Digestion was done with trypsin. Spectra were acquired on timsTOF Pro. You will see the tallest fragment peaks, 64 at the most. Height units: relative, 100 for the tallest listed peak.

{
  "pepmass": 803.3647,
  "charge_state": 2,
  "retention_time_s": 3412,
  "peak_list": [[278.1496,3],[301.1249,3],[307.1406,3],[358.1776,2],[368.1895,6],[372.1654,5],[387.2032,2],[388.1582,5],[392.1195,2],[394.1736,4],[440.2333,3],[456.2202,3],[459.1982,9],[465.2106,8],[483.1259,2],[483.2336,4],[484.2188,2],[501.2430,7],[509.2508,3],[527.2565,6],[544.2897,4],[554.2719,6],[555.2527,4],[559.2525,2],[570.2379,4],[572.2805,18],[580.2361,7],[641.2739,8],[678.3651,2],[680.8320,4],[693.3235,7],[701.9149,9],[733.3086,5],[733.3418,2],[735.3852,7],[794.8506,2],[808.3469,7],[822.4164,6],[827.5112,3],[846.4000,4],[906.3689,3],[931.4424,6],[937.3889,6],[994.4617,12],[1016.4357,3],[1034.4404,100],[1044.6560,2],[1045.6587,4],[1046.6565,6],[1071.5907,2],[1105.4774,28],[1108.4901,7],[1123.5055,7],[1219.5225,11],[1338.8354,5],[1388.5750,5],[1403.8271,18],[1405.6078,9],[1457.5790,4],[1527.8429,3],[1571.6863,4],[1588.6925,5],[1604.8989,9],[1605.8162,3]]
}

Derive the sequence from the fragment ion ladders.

Precursor at m/z 803.3647 and 2+, hence neutral mass 1604.715 Da.

y fragments, read from the C-terminus, starting with one water and one proton (19.018):
y2 307.1406: +288.1228 = possibly C(+57.02) + K (order not shown)
y3 394.1736: +87.0330 = S
y4 465.2106: +71.0370 = A
y5 580.2361: +115.0255 = D
y6 693.3235: +113.0874 = L/I
y7 808.3469: +115.0234 = D
y8 937.3889: +129.0420 = E
y9 1034.4404: +97.0515 = P
y10 1105.4774: +71.0370 = A
y11 1219.5225: +114.0451 = N
y12 1405.6078: +186.0853 = W
How far from the last y ion to MH+? 200.11 = possibly L/I + S, or T + V (order not shown)

b ions, from the N-terminus, starting at a proton (1.007):
b(n) 387.2032: +386.1959 = a stretch of undetermined residues
b(n) 501.2430: +114.0398 = N
b(n) 572.2805: +71.0375 = A

Result: (200.11 Da)WNAPEDLDAS(288.1228 Da), incomplete where a mass is shown. Mass does not tell L from I, so L stands for either.

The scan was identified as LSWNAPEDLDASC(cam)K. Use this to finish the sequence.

200.11 Da is LS, whose residues add up to 200.116.
288.1228 Da is C(cam)K, whose residues add up to 288.126.
Total: 1604.714 Da calculated, 1604.715 Da from the precursor.

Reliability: very high
Ions assigned: 307.1406 y2, 372.1654 int. WNA, 387.2032 b3, 388.1582 int. SWN, 394.1736 y3, 459.1982 int. SWNA, 465.2106 y4, 483.2336 b4-H2O, 484.2188 b4-NH3, 501.2430 b4, 554.2719 b5-H2O, 555.2527 b5-NH3, 570.2379 int. PEDLD, 572.2805 b5, 580.2361 y5, 641.2739 int. PEDLDA, 693.3235 y6, 794.8506 parent-NH3^2, 808.3469 y7, 937.3889 y8, 1016.4357 y9-H2O, 1034.4404 y9, 1105.4774 y10, 1123.5055 b10-H2O, 1219.5225 y11, 1388.5750 y12-NH3, 1405.6078 y12